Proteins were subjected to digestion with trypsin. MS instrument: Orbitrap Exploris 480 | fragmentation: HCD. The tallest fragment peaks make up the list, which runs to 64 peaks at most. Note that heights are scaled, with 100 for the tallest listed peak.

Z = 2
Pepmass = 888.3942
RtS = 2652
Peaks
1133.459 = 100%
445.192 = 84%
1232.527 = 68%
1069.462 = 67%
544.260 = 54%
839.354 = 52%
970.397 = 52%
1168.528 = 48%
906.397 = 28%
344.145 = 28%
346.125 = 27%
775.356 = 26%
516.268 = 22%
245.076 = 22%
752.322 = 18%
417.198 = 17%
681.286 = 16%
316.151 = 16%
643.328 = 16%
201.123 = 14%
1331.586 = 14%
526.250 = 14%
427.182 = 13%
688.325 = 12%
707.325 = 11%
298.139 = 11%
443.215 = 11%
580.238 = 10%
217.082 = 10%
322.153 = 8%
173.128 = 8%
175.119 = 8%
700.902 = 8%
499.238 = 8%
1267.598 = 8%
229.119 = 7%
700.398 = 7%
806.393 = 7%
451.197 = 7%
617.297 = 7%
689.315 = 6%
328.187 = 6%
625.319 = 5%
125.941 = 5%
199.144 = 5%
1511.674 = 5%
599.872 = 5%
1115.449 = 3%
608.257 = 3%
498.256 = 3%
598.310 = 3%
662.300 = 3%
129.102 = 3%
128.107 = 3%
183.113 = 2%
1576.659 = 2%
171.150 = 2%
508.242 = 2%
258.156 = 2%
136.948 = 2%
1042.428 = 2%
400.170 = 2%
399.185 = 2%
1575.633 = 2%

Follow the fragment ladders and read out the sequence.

The 2+ precursor ion, m/z 888.3942, has neutral mass 1774.774 Da.

y-ion ladder, read starting at the C-terminus, from H2O plus a proton (19.018):
y1 175.119: +156.101 = R
y2 322.153: +147.034 = M(+15.99)
y3 451.197: +129.044 = E
y4 580.238: +129.041 = E
y5 681.286: +101.048 = T
y6 752.322: +71.036 = A
y7 839.354: +87.032 = S
y8 970.397: +131.043 = M
y9 1133.459: +163.062 = Y
y10 1232.527: +99.068 = V
y11 1331.586: +99.059 = V
Intact peptide (MH+) less the final y ion: 444.20 = residues not identified by this step

b fragments, read from the N-terminus, starting with one proton (1.007):
b2 201.123: +200.116 = a gap that may be L/I + S, or T + V (this step gives no order)
b3 316.151: +115.028 = D
b4 445.192: +129.041 = E
b5 544.260: +99.068 = V
b6 643.328: +99.068 = V
b7 806.393: +163.065 = Y

Combined: [200.116]DEVVYMSATEEM(ox)R. These steps give only the mass of each gap.

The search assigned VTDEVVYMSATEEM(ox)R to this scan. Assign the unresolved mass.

The gap of 200.116 is VT, calculated 200.116.
The whole peptide comes to 1774.775 Da, against 1774.774 measured.

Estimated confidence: 0.99
Interpreted peaks: 1133.459 is y9 | 445.192 is b4 | 1232.527 is y10 | 1069.462 is y9-CH4SO | 544.260 is b5 | 839.354 is y7 | 970.397 is y8 | 1168.528 is y10-CH4SO | 906.397 is y8-CH4SO | 344.145 is int(DEV) | 346.125 is int(TDE) | 775.356 is y7-CH4SO | 516.268 is a5 | 245.076 is int(DE) | 752.322 is y6 | 417.198 is a4 | 681.286 is y5 | 316.151 is b3 | 643.328 is b6 | 201.123 is b2 | 1331.586 is y11 | 526.250 is b5-H2O | 427.182 is b4-H2O | 688.325 is y6-CH4SO | 298.139 is b3-H2O | 443.215 is int(DEVV) | 580.238 is y4 | 217.082 is int(TD) | 322.153 is y2 | 173.128 is a2 | 175.119 is y1 | 1267.598 is y11-CH4SO | 229.119 is int(EV) | 806.393 is b7 | 451.197 is y3 | 328.187 is int(EVV) | 625.319 is b6-H2O | 199.144 is int(VV) | 1511.674 is y13-CH4SO | 1115.449 is y9-H2O | 608.257 is y10-NH3(2+) | 183.113 is b2-H2O | 171.150 is int(VV-CO) | 258.156 is y2-CH4SO